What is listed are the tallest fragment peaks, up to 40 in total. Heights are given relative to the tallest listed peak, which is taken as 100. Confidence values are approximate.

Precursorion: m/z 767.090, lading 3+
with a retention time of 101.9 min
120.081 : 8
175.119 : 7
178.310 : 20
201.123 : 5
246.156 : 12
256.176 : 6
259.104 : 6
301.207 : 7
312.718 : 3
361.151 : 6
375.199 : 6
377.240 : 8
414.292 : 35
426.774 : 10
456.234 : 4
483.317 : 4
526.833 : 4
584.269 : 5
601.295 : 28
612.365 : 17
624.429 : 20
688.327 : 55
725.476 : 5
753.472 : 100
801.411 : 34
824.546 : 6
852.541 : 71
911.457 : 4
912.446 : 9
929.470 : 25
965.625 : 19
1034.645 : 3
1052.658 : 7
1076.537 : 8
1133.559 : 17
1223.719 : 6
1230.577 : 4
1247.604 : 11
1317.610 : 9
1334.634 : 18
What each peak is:
- 175.119: y1+ +R
- 246.156: y2+ +A
- 375.199: y3+ +E
- 601.295: y5+ +PE
- 688.327: y6+ +S
- 801.411: y7+ +I
- 929.470: y8+ +Q
- 1076.537: y9+ +F
- 1133.559: y10+ +G
- 1247.604: y11+ +N
- 1334.634: y12+ +S
- 301.207: b1+ +[+229.1629]-A
- 414.292: b2+ +L
- 624.429: b4+ +PL
- 753.472: b5+ +E
- 852.541: b6+ +V
- 965.625: b7+ +I
- 1052.658: b8+ +S
- 1223.719: b10+ +NG
- 584.269: y5-NH3+
- 911.457: y8-H2O+
- 912.446: y8-NH3+
- 456.234: y8-H2O++
- 1230.577: y11-NH3+
- 1317.610: y12-NH3+
- 1034.645: b8-H2O+
- 725.476: a5+
- 824.546: a6+
- 201.123: internal IS
- 259.104: internal SNG
- 120.081: imm. F
Rank 1: [+229.1629]-ALPLEVISNGFQISPEEAR, 99%
Mods: a TMT 6/10/11-plex tag on the N-terminus
Elemental formula: C100[13C]4H168N25[15N]O32
Intensity explained: 88%
Bond coverage: 16 of 18
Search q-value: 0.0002
Measured neutral mass: 2298.248 Da

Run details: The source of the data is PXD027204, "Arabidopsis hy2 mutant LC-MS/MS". Origin (species): Arabidopsis thaliana. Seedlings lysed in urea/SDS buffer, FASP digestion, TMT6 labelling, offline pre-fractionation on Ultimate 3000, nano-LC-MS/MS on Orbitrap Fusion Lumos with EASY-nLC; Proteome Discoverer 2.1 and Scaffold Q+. Recorded for this sample: strain: Col-4; material: seedlings; genotype: wild type; medium: half-strength Murashige and Skoog, 1% sucrose, agar; fraction: 5. Cleavage enzyme: trypsin. Instrument and fragmentation method: Orbitrap Fusion Lumos, HCD.